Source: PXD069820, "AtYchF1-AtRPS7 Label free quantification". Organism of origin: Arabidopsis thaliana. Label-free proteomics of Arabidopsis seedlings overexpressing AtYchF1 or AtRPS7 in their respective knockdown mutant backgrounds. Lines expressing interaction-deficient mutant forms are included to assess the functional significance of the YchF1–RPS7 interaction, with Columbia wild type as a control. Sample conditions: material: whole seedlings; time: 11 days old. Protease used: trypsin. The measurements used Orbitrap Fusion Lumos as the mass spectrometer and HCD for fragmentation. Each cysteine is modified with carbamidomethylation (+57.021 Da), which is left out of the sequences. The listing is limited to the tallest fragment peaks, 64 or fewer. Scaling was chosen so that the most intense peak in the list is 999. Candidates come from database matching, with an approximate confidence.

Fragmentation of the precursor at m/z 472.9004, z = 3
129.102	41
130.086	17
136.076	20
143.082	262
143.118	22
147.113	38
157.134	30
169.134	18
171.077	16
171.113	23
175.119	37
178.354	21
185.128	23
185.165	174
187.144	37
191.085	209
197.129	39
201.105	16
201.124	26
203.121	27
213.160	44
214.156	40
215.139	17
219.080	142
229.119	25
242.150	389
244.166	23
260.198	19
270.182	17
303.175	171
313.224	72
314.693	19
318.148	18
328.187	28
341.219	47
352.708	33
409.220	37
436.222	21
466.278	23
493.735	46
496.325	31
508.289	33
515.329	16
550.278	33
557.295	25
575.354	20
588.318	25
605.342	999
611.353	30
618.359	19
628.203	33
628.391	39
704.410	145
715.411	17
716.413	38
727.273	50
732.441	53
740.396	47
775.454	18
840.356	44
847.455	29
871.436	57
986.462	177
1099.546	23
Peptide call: SMVIDMEDHVLK
Match confidence: 0.99
Modified residues: none
Molecular formula: C60H101N15O20S2
Calculated mass: 1415.6789 Da
Precursor error: +0.4 ppm
Share of listed intensity explained: 23%
Bond coverage: 9 of 11
Precursor neutral mass: 1415.679 Da
Marked peaks:
ion	m/z
a2	191.085
y8	986.462
b2	219.080
y7	871.436
y6	740.396
y8(2+)	493.735
y1-H2O	129.102
y1	147.113
y9(2+)	550.278
y4	496.325
y5	611.353
VID internal	328.187
y9	1099.546
y7(2+)	436.222
y2	260.198
b3	318.148
y1-NH3	130.086